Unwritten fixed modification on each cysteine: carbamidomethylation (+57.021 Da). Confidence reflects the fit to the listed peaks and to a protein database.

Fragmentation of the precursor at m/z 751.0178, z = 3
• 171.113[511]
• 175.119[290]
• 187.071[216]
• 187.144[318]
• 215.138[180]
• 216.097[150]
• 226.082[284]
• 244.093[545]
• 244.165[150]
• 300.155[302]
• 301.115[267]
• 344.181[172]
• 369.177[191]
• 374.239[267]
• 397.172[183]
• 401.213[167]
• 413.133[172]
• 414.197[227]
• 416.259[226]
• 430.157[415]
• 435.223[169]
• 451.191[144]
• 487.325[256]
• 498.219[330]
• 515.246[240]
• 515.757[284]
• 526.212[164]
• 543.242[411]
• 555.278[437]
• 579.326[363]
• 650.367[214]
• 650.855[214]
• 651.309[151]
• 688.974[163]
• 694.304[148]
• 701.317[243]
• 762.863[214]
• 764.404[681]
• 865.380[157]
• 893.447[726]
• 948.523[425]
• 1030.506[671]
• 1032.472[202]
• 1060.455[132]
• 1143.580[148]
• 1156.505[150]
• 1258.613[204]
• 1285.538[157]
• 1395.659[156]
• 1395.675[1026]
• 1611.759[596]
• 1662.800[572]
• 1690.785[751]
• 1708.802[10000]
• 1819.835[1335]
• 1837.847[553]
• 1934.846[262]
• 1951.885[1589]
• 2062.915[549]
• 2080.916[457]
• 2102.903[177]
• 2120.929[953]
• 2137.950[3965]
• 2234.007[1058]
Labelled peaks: 175.12 y1 | 416.26 y4 | 579.33 y5 | 650.37 y6 | 764.40 y7 | 893.45 y8 | 1030.51 y9 | 515.76 y9^2 | 1143.58 y10 | 1258.61 y11 | 1395.68 y12 | 762.86 y13^2 | 1611.76 y14 | 1708.80 y15 | 1837.85 y16 | 1951.89 y17 | 2080.92 y18 | 2137.95 y19 | 171.11 b2 | 300.16 b3 | 414.20 b4 | 543.24 b5 | 1690.79 y15-18 | 1819.84 y16-18 | 1934.85 y17-17 | 2062.92 y18-18 | 2120.93 y19-17 | 397.17 b4-17 | 526.21 b5-17 | 515.25 a5 | 187.07 internal-GE | 216.10 internal-EN-28 | 226.08 internal-EN-18 | 244.09 internal-EN | 301.12 internal-GEN | 430.16 internal-GENE | 451.19 internal-PSEH
Interpretation: IGENEPSEHS(+27.99)IHENAYGLAR - fairly confident, 90%
PTMs: formylation on S10
Precursor mass error: +0.6 ppm
Matched intensity: 81%
Observed mass: 2250.032 Da
Residues whose order the peaks leave open: G17-A19

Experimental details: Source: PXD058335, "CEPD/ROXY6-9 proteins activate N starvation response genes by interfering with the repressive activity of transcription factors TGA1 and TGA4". Sampled organism(s): Arabidopsis thaliana. The sample: strain: Col-0; material: root; treatment: biotin 150 µM, 1 h; extract: streptavidin pull-down of biotinylated proteins. Digestion was done with trypsin. Acquired on Q Exactive HF. Processing: isotope clusters collapsed and converted to charge 1; other peaks left as measured.